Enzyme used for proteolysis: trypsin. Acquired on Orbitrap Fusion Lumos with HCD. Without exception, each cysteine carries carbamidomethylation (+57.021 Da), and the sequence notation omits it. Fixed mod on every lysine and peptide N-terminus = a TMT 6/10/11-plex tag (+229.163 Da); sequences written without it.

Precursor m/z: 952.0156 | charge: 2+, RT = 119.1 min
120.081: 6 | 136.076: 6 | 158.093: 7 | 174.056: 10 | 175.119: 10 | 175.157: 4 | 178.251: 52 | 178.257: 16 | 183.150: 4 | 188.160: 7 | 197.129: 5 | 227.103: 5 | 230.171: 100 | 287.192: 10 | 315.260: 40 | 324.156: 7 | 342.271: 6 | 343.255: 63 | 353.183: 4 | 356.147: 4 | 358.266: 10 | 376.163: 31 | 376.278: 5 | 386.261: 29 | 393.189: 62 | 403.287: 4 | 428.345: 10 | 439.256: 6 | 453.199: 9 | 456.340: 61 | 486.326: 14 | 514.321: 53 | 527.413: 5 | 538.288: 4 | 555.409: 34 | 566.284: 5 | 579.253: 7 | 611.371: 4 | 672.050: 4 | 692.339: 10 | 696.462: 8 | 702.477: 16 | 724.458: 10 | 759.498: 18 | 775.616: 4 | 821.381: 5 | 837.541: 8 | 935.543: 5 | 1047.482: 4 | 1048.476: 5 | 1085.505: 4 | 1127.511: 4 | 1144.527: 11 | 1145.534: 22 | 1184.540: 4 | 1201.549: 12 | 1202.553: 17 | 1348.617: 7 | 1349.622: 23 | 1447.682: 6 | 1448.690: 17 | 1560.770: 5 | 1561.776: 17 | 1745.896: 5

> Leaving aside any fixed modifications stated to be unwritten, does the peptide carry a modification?
Yes, record dioxidation on W13.

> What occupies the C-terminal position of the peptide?
R (arginine).

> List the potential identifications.
IIVFGPPEELADW[+31.9898]R (90%)

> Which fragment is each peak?
230.171: cleaved tag
343.255: b1
393.189: y2
456.340: b2
315.260: a1
555.409: b3
376.163: y2-NH3
759.498: b5
1202.553: y10 isotope
702.477: b4
1201.549: y10
1144.527: y9
692.339: y5
428.345: a2
175.119: y1
453.199: internal PPEE
158.093: y1-NH3
324.156: internal PPE
1348.617: y11
579.253: y4
1447.682: y12
120.081: immonium F
227.103: internal PE
566.284: internal PPEEL
821.381: y6
1560.770: y13
527.413: a3
1047.482: y8
1127.511: y9-NH3
356.147: internal PEE

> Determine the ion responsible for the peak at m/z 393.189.
The signal at m/z 393.189 is annotated y2: the last 2 residues (WR), charge 1+.

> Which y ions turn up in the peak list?
y1, y2, y4, y5, y6, y8, y9, y10, y11, y12 and y13.

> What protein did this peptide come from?
Cof-like hydrolase (Dhaf_4730, B8FYX3), residues 151 to 164.